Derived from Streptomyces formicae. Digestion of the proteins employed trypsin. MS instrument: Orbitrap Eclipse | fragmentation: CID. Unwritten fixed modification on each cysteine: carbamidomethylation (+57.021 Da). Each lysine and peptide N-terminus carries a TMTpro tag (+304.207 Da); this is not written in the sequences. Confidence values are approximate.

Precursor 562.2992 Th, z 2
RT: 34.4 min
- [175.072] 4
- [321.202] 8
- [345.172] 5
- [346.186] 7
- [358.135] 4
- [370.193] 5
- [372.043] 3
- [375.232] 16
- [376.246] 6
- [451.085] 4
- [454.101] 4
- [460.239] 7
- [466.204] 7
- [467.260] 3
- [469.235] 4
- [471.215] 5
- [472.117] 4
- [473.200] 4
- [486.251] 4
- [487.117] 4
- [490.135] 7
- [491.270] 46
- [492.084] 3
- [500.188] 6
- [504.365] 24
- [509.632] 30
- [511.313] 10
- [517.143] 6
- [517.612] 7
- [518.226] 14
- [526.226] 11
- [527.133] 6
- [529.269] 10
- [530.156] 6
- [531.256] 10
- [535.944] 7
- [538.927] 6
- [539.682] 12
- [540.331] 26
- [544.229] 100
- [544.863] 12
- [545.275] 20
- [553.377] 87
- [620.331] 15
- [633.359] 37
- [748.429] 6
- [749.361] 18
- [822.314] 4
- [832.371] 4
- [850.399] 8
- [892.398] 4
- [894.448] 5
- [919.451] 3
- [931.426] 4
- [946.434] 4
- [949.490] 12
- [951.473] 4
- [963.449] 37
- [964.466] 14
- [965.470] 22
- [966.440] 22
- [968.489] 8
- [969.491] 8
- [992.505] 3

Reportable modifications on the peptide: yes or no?
No, there is none to report.

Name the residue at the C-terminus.
The residue is arginine (R).

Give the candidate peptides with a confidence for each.
ADEETVR (99%)

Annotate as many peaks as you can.
375.232 -> y3 | 376.246 -> b1 | 486.251 -> y4-H2O | 491.270 -> b2 | 620.331 -> b3 | 749.361 -> b4 | 832.371 -> b5-H2O | 850.399 -> b5 | 931.426 -> b6-H2O | 949.490 -> b6

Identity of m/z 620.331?
Identity of m/z 620.331: b3 - the first 3 residues (ADE), charge 1+.

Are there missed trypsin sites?
Missed sites: 0.

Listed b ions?
b1, b2, b3, b4, b5 and b6.